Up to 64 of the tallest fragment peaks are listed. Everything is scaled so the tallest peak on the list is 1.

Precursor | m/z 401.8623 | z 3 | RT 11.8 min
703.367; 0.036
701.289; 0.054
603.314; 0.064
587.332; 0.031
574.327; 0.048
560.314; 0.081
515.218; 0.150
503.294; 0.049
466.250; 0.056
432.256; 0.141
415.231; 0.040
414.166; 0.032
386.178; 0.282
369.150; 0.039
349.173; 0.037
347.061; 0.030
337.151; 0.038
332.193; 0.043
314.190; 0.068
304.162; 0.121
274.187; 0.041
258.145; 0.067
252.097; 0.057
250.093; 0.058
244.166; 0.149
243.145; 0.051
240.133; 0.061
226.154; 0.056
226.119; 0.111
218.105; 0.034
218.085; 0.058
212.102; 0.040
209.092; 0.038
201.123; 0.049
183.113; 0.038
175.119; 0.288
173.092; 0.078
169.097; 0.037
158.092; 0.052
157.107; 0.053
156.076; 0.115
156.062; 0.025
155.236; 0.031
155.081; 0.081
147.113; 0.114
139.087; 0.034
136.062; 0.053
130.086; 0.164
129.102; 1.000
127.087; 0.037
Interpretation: RNDEEGAKER - high, 99%
Modified residues: none; Mass error: +0.9 ppm; Observed mass: 1202.565 Da
Fragment assignments:
y1-H2O 157.11
y1-NH3 158.09
y1 175.12
y4-H2O++ 243.15
y2 304.16
b3-NH3 369.15
b3 386.18
y3-NH3 415.23
y3 432.26
y4 503.29
b4 515.22
y5 560.31
b6 701.29

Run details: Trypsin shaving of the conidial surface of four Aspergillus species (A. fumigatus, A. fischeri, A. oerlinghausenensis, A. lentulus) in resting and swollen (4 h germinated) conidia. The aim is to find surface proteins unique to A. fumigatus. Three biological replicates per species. Recorded for this sample: material: conidial surface peptides (trypsin shaving); medium: potato dextrose agar. The enzyme used for digestion was trypsin. Acquisition was done on Q Exactive HF.